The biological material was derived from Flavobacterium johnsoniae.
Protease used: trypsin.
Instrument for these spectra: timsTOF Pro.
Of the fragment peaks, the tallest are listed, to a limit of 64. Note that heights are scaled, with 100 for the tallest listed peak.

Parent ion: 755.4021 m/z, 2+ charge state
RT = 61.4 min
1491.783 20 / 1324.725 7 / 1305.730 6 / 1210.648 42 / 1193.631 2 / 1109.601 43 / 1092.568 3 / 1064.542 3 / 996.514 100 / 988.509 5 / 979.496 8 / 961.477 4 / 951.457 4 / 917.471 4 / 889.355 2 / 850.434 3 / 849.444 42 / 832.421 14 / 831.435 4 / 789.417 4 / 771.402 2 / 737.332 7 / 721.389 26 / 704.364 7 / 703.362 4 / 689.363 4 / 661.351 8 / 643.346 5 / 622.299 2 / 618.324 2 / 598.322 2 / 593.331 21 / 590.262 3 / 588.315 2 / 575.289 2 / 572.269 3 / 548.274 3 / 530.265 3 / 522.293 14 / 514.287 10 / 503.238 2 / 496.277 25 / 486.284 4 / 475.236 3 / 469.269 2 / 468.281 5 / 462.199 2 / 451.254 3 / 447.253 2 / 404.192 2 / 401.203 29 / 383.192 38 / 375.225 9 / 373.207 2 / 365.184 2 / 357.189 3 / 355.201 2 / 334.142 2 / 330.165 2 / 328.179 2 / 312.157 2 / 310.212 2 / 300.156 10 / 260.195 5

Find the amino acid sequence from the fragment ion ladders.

Precursor at m/z 755.4021 and 2+, hence neutral mass 1508.790 Da.

From the C-terminus, the y series, with water plus one proton (19.018) as its origin:
y2 260.195: +241.177 = a gap that fits K + L/I (order open)
y3 375.225: +115.030 = D
y4 522.293: +147.068 = F
y5 593.331: +71.038 = A
y6 721.389: +128.058 = Q
y7 849.444: +128.055 = Q
y8 996.514: +147.070 = F
y9 1109.601: +113.087 = L/I
y10 1210.648: +101.047 = T
The last y ion falls 299.15 short of MH+, which corresponds to a gap that fits L/I + W (order open)

b ladder, starting at 1.007 for a proton, read from the N-terminus:
b ion 300.156: +299.149 = a gap that fits L/I + W (order open)
b ion 401.203: +101.047 = T
b ion 514.287: +113.084 = L/I
b ion 661.351: +147.064 = F
b ion 789.417: +128.066 = Q
b ion 917.471: +128.054 = Q
b ion 988.509: +71.038 = A

These singly charged ions give only part of the sequence: <299.149>TLFQQAFD<241.177>. Read L as L or I.

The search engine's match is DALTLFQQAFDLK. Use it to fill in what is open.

299.149: DAL, 299.148 by calculation
241.177: LK, 241.179 by calculation
The whole peptide comes to 1508.787 Da, against 1508.790 measured.

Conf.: confident, 99%
Fragment ions: 260.195 is y(2) | 300.156 is b(3) | 334.142 is internal AFD | 373.207 is a(4) | 375.225 is y(3) | 383.192 is b(4)-H2O | 401.203 is b(4) | 404.192 is internal FQQ | 462.199 is internal QAFD | 496.277 is b(5)-H2O | 514.287 is b(5) | 522.293 is y(4) | 593.331 is y(5) | 643.346 is b(6)-H2O | 661.351 is b(6) | 704.364 is y(6)-NH3 | 721.389 is y(6) | 771.402 is b(7)-H2O | 789.417 is b(7) | 831.435 is y(7)-H2O | 832.421 is y(7)-NH3 | 849.444 is y(7) | 917.471 is b(8) | 979.496 is y(8)-NH3 | 988.509 is b(9) | 996.514 is y(8) | 1092.568 is y(9)-NH3 | 1109.601 is y(9) | 1193.631 is y(10)-NH3 | 1210.648 is y(10) | 1305.730 is y(11)-H2O